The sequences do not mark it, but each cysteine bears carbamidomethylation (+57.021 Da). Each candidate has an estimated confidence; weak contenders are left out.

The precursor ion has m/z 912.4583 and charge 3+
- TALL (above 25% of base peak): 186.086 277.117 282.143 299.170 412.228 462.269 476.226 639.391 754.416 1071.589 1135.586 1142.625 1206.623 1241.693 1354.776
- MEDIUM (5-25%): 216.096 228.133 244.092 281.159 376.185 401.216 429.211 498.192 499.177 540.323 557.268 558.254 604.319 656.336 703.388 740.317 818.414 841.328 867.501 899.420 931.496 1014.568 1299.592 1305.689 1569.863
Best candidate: QGLFEVQDANSQLVAGFLDVKPGM(+15.99)R (high, 90%)
Modifications: oxidation on M24; Precursor mass error: -8.0 ppm; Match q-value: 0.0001; Protein match: Fmu (Sun) domain protein (Fjoh_4781, A5FAI6); Protein's organism: Flavobacterium johnsoniae; Observed mass: 2734.353 Da; Residues the ladder does not order: Q1-G2, F4-L13, G16-F17, P22-R25
Ions assigned:
1142.625 y11-CH4SO
412.228 y4-CH4SO
1071.589 y10-CH4SO
476.226 y4
1241.693 y12-CH4SO
639.391 y6-CH4SO
299.170 b3
1206.623 y11
754.416 y7-CH4SO
1354.776 y13-CH4SO
1135.586 y10
186.086 b2
282.143 b3-NH3
703.388 y6
540.323 y5-CH4SO
867.501 y8-CH4SO
1305.689 y12
429.211 b4-NH3
604.319 y5
818.414 y7
1014.568 y9-CH4SO
557.268 b5-H2O
558.254 b5-NH3
899.420 b8-H2O
376.185 internal FEV
656.336 b6-H2O
931.496 y8
228.133 internal VAG
1299.592 b12-H2O
1569.863 y15-CH4SO
281.159 b3-H2O

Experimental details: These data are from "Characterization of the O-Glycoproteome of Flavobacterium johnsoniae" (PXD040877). Sample organism: Flavobacterium johnsoniae UW101. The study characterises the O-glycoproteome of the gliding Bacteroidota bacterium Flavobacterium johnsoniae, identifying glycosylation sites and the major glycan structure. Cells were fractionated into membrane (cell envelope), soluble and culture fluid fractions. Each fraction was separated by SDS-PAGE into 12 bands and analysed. Sample conditions: strain: UW101; material: soluble fraction; extract: SDS-PAGE gel bands, trypsin digest. Proteolysis: trypsin. The instrument was Orbitrap Fusion Lumos.